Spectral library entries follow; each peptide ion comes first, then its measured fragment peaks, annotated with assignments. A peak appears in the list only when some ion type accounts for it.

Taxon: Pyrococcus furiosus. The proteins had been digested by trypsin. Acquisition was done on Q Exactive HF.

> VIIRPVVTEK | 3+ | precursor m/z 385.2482
<peaks>
129.103: 83.2 [y1-H2O]
130.086: 78.0 [y1-NH3]
147.111: 100.0 [y1]
185.165: 97.1 [a2]
213.160: 10.1 [b2]
258.144: 25.6 [y2-H2O]
276.156: 12.0 [y2]
377.205: 16.2 [y3]
383.276: 6.6 [int IIR]
466.314: 11.3 [int IRPV]
471.294: 54.1 [y8++]
527.835: 21.8 [y9++]
650.470: 11.0 [a6]
672.390: 9.6 [y6]
678.468: 13.3 [b6]
</peaks>
Estimated probability: 99%